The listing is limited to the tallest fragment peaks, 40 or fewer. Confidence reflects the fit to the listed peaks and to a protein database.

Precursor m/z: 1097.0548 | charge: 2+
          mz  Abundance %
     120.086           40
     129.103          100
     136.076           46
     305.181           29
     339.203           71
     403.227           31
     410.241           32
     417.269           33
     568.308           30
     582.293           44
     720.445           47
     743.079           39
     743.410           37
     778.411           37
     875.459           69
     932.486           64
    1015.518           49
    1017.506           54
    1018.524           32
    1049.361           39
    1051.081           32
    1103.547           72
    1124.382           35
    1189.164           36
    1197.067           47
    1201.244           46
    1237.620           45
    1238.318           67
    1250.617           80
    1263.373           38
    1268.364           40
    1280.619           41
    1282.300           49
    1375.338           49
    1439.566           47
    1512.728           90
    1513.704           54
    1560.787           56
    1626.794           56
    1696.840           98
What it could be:
* ASPLQALDFFGNGPPVNYKTG (99%)
Calculated monoisotopic mass: 2192.0902 Da
Precursor error: +2.2 ppm
Explained intensity: 38%
Cleavages seen: 10 of 20
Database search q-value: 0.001
Source protein: Gamma-interferon-inducible lysosomal thiol reductase (IFI30, P13284)
Position in protein: 26-46
Order taken from the database: A1-Q5, L7-F9, G11-N12, N17-Y18, K19-G21
Identified fragments: 136.076 (immonium Y); 305.181 (y3); 339.203 (internal PLQ); 410.241 (internal PLQA); 568.308 (b6); 582.293 (y5); 778.411 (y7); 875.459 (y8); 932.486 (y9); 1103.547 (y11); 1250.617 (y12); 1512.728 (b15); 1696.840 (y16)

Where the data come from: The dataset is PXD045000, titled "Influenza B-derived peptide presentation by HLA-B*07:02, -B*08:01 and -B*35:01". The sample was sourced from Homo sapiens. Recorded for this sample: strain: C1R.B*07:02; material: B-lymphoblastoid cells; genotype: transfected with HLA-B*07:02; treatment: uninfected; extract: HLA class I peptides immunopurified with W6/32 antibody; fraction: pool 3. Proteolytic digestion was not part of the sample preparation. Measured on Q Exactive.